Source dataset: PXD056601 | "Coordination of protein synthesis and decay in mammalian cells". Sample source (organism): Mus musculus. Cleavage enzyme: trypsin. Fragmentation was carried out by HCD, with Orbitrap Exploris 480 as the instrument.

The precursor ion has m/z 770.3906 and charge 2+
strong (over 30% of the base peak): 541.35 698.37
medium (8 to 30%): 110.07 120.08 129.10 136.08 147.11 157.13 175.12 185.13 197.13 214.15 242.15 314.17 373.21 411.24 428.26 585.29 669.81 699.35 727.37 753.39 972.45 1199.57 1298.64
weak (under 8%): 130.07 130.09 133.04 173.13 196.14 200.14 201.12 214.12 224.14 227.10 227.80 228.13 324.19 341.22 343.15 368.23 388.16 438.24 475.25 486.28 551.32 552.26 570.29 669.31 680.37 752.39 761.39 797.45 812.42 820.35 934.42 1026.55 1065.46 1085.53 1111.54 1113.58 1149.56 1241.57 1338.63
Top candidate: QLVNIC[+57.0215]INPDPEK, probable, 90%
PTMs: carbamidomethylation on C6 | Calculated monoisotopic mass: 1538.7763 Da | Mass error: -6.3 ppm | Bond coverage: 8 of 12 | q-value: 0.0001 | Source protein: Serine/threonine-protein kinase Nek7 (Nek7, Q9ES74) | Species: Mus musculus | Order taken from the database: Q1-L2, I7-N8, P9-D10, P11-E12
Labelled peaks: y1-H2O (129.10); y1-NH3 (130.09); imm C(cam) (133.04); y1 (147.11); a2 (214.15); b2-H2O (224.14); b2 (242.15); b3-NH3 (324.19); b3 (341.22); y3 (373.21); int. NIC[+57.0215] (388.16); b4-NH3 (438.24); b5-NH3 (551.32); y5 (585.29); precursor-H2O(2+) (761.39); y7 (812.42); y8 (972.45); y9 (1085.53); b10-H2O (1149.56); y10 (1199.57); y11 (1298.64)